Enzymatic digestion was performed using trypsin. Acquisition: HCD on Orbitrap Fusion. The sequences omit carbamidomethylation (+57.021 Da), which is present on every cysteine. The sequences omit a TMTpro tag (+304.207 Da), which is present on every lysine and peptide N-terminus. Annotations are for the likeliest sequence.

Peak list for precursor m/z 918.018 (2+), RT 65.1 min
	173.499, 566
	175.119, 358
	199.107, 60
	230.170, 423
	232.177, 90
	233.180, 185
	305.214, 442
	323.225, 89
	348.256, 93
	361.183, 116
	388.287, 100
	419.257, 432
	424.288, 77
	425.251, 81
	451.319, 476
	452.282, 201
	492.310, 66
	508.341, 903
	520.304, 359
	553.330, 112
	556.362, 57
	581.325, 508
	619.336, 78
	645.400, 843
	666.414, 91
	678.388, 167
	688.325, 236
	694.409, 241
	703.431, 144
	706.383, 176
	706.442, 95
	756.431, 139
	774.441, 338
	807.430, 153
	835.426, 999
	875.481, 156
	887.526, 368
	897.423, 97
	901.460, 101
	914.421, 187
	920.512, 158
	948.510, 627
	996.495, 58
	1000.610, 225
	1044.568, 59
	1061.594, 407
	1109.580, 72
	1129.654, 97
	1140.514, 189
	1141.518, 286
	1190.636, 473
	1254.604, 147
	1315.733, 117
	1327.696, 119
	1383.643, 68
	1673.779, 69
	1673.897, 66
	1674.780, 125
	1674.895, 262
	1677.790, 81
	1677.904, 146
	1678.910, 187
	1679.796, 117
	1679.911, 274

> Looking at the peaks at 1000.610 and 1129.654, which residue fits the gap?
The gap is 129.044, which matches glutamate (E), residue mass 129.043.

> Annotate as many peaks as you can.
451.319 -> y1+ +K | 508.341 -> y2+ +G | 645.400 -> y3+ +H | 774.441 -> y4+ +E | 887.526 -> y5+ +L | 1000.610 -> y6+ +I | 1129.654 -> y7+ +E | 1315.733 -> y8+ +W | 419.257 -> b1+ +N | 520.304 -> b2+ +T | 706.383 -> b3+ +W | 835.426 -> b4+ +E | 948.510 -> b5+ +I | 1061.594 -> b6+ +L | 1190.636 -> b7+ +E | 1327.696 -> b8+ +H | 756.431 -> y4-H2O+ | 1044.568 -> b6-NH3+ | 492.310 -> a2+ | 678.388 -> a3+ | 807.430 -> a4+ | 920.512 -> a5+ | 305.214 -> whole tag

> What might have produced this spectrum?
NTWEILEHGK
Probability: 99%
Next best: none in contention

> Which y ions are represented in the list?
y1, y2, y3, y4, y5, y6, y7 and y8.